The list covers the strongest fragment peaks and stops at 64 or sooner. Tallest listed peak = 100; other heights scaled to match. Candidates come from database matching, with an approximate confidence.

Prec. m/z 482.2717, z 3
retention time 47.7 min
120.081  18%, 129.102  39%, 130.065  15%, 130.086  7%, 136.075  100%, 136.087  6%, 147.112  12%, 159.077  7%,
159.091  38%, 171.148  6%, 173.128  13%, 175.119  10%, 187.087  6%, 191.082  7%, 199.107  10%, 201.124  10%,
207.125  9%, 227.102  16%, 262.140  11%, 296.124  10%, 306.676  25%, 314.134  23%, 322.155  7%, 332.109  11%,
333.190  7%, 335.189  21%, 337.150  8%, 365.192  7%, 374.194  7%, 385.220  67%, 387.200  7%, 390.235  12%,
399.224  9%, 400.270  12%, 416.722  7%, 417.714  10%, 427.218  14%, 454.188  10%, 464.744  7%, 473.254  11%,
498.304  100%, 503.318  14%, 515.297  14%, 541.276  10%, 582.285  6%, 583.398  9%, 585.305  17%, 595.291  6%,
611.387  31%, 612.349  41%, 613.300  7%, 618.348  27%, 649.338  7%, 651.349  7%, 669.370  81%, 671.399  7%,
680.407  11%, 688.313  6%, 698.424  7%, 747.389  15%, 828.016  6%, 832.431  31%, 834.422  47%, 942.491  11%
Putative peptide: RIDLLSEDLKDK 99%
PTMs: none
Theoretical neutral mass: 1443.7933 Da
Share of listed intensity explained: 39%
Bonds covered: 9 of 11
Species: Pisum sativum
Measured neutral mass: 1443.793 Da
Labelled peaks: y1-18 129.102, y1-17 130.086, y1 147.112, y2 262.140, internal SED 332.109, y6-18^2 365.192, y6^2 374.194, b3 385.220, y3 390.235, y7^2 417.714, b4 498.304, y4 503.318, a5 583.398, b5 611.387, y5 618.348, b6-18 680.407, b6 698.424, y6 747.389, y7 834.422, b8 942.491

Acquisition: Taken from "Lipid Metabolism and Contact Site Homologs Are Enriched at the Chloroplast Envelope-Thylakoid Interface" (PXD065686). Taxonomy: Lathyrus oleraceus. Sample conditions: material: chloroplast membrane fraction; extract: sucrose gradient membrane fraction, in-gel tryptic digest. Enzymatic digestion was performed using trypsin. Instrument = Orbitrap Eclipse.